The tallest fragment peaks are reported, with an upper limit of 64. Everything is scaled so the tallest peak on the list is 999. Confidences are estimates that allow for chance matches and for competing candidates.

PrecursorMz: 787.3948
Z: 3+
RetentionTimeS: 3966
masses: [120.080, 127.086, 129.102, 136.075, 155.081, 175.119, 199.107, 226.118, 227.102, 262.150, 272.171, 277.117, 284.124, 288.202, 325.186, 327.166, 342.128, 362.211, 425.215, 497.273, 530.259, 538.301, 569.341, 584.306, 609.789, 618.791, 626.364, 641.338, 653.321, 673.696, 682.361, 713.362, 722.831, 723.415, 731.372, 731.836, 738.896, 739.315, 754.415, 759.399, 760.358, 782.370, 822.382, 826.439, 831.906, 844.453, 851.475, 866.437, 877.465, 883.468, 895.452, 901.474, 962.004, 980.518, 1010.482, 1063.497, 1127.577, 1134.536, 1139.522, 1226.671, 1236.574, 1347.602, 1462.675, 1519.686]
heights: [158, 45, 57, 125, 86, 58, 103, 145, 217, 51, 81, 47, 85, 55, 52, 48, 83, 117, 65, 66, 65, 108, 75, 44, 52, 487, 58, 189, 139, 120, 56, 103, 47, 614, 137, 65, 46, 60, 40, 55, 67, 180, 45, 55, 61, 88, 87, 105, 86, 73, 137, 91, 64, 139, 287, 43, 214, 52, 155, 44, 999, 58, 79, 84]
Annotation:
175.119: y1
272.171: y2
569.341: y5
626.364: y6
723.415: y7
362.211: y7²⁺
851.475: y8
980.518: y9
1127.577: y10
1226.671: y11
822.382: b7
1134.536: b10
325.186: PQV internal
739.315: PEMFFS internal
120.080: imm F
Proposed peptides:
  VAPEMFFSPQVFEQPGPSIPR | 99%
Precursor mass error: -1.9 ppm | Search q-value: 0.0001 | From protein: Actin-like protein 8 (ACTL8, Q9H568) | Measured neutral mass: 2359.163 Da | Residues the ladder does not order: V1-F7, S8-Q10, P17-I19

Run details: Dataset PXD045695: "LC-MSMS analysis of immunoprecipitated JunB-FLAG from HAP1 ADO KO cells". Sample from Homo sapiens. Experimental condition: strain: HAP1; material: cells; genotype: ADO knockout, transfected with JUNB-FLAG plasmid; health: chronic myelogenous leukemia derived cell line; treatment: non-targeting control siRNA; dose: 25 nM siRNA; medium: IMDM; extract: JUNB-FLAG immunoprecipitation (Flag-Trap), Arg-C digest. Spectra from Orbitrap Eclipse, fragmentation method HCD.